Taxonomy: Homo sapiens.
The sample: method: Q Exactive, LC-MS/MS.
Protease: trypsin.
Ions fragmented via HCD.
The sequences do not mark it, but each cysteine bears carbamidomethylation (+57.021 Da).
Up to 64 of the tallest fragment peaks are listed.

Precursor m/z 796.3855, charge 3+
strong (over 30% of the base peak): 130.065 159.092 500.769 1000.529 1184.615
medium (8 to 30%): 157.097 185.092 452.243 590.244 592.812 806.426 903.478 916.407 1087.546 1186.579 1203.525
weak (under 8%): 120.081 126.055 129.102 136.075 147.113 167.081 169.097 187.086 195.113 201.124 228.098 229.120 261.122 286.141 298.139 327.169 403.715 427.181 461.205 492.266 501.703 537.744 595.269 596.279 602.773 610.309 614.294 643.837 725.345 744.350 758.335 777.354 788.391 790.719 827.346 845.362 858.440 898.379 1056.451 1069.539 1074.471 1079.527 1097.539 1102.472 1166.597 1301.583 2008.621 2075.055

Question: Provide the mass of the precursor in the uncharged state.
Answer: 2386.135 Da = 3 × (m/z − 1.00728).

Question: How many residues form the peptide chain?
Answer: 23 residues in total.

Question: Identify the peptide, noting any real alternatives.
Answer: YPAEEPASAWTPSPPPVTTSSSK
Estimated confidence: 99%
Competing matches: -

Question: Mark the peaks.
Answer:
147.113 y(1)
610.309 y(6)
806.426 y(8)
403.715 y(8) 2+
903.478 y(9)
452.243 y(9) 2+
1000.529 y(10)
500.769 y(10) 2+
1184.615 y(12)
592.812 y(12) 2+
261.122 b(2)
461.205 b(4)
590.244 b(5)
758.335 b(7)
845.362 b(8)
916.407 b(9)
1102.472 b(10)
1203.525 b(11)
129.102 y(1)-H2O
1166.597 y(12)-H2O
157.097 int PS-CO
167.081 int PS-H2O
169.097 int PA
185.092 int PS
195.113 int PP
201.124 int VT
286.141 int TPS
298.139 int PAE
427.181 int PAEE
595.269 int PAEEPA
614.294 int PASAWT
136.075 Imm-Y
159.092 Imm-W

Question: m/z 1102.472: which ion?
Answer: For m/z 1102.472, the assignment is b(10): the first 10 residues (YPAEEPASAW), charge 1+.